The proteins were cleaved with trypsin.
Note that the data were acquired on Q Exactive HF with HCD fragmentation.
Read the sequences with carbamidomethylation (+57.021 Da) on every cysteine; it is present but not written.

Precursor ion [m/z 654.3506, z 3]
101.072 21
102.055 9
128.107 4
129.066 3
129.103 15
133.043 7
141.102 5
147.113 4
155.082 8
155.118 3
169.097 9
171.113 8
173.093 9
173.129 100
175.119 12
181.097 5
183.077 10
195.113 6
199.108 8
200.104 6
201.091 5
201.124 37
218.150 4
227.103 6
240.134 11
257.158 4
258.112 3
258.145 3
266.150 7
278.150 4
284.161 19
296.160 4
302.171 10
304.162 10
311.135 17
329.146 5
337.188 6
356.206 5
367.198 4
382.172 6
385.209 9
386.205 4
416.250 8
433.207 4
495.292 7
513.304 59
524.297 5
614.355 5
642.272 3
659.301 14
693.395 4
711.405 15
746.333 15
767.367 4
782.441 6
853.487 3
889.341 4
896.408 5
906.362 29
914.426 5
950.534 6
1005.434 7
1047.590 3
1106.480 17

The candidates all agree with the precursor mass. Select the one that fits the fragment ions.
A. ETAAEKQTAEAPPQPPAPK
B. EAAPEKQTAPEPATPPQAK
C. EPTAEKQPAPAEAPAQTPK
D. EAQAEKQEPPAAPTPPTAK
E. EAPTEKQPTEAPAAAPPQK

Chosen: D (EAQAEKQEPPAAPTPPTAK). b and y ions matched: 1 for A, 2 for B, 2 for C, 15 for D and 1 for E.

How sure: strong, 90%
Annotation: immonium Q at 101.072; a1 at 102.055; y1-H2O at 129.103; y1 at 147.113; a2 at 173.093; b2-H2O at 183.077; y2-NH3 at 201.124; y2 at 218.150; int(PAA) at 240.134; y5++ at 257.158; int(PPA) at 266.150; int(PTP-H2O) at 278.150; int(PTP) at 296.160; y3-NH3 at 302.171; b3-H2O at 311.135; b3 at 329.146; int(PPAA) at 337.188; y7++ at 356.206; int(APTP) at 367.198; b4-H2O at 382.172; int(EKQ) at 386.205; y4 at 416.250; y5-H2O at 495.292; y5 at 513.304; y11++ at 524.297; y6 at 614.355; y7-H2O at 693.395; y7 at 711.405; b7-H2O at 767.367; y8 at 782.441; y9 at 853.487; b8-H2O at 896.408; b8 at 914.426; y10 at 950.534; y11 at 1047.590
Another precursor seems to contribute: TVTVCSPEEER, 2+, precursor 653.80. Ions: y1 at 175.119; y2 at 304.162; y3 at 433.207; y5 at 659.301; y6 at 746.333; y7 at 906.362; y8 at 1005.434; y9 at 1106.480